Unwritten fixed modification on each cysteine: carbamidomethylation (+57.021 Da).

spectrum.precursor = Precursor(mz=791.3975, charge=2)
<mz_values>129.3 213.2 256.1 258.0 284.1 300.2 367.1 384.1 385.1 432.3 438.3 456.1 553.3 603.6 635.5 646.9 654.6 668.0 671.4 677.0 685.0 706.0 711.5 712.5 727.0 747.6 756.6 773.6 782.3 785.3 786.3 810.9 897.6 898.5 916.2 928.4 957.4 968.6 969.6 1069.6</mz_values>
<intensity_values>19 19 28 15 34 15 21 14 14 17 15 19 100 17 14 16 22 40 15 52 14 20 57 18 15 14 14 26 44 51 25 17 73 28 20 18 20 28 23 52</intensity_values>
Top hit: SAAPWTAWGTPPSPR
How sure: very high, 99%
Modified residues: none
Formula: C73H104N20O20
Mass error: +4.3 ppm
Backbone bonds with an ion: 8 of 14
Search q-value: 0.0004
From protein: Monooxygenase (KEC54_19220, A0AAX3WDF8)
Protein positions: 9-23
Measured neutral mass: 1580.780 Da
Residues the ladder does not order: S1-A3, P4-W5, P12-R15
Interpreted peaks:
- 438.3: y4-H2O
- 456.1: y4
- 553.3: y5
- 654.6: y6
- 668.0: y12-H2O^2
- 677.0: y12^2
- 711.5: y7
- 712.5: y7 iso1
- 782.3: parent-H2O^2
- 897.6: y8
- 898.5: y8 iso1
- 928.4: b9
- 968.6: y9
- 1069.6: y10

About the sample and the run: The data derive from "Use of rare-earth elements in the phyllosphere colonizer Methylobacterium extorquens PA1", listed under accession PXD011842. The biological material was derived from Methylorubrum extorquens PA1. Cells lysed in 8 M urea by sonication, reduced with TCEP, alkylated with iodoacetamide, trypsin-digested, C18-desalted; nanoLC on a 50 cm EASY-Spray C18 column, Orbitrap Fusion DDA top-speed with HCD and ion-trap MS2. Digest: trypsin. The spectra come from Orbitrap Fusion, and fragmentation was by HCD. Expect fragment mass errors of up to 0.5 m/z.